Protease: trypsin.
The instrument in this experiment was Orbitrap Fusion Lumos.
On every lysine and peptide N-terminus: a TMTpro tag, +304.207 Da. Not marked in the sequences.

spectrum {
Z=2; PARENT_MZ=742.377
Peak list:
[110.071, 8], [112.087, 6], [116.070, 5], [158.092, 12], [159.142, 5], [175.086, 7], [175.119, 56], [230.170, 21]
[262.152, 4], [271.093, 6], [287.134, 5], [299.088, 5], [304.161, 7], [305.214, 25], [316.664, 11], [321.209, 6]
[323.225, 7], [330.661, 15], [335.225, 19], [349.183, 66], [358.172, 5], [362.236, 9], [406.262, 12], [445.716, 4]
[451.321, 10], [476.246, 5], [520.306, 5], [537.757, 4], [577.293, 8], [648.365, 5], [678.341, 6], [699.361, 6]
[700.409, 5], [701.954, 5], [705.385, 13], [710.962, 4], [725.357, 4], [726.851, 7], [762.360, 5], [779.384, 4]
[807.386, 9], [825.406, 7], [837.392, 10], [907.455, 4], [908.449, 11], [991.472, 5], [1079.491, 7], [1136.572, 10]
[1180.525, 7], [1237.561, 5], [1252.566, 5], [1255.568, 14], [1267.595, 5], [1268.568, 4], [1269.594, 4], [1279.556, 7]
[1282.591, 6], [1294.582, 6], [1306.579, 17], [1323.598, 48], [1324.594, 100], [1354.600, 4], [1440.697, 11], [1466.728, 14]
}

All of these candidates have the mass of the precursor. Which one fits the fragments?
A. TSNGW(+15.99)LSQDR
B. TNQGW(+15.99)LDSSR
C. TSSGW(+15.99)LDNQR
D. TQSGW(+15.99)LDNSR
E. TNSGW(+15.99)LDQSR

B, peptide TNQGW(+15.99)LDSSR.

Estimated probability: 90%
Matched peaks:
m/z 175.119: y1+
m/z 262.152: y2+
m/z 349.183: y3+
m/z 577.293: y5+
m/z 406.262: b1+
m/z 520.306: b2+
m/z 648.365: b3+
m/z 705.385: b4+
m/z 907.455: b5+
m/z 158.092: y1-NH3+
m/z 112.087: immonium R-NH3
m/z 305.214: cleaved tag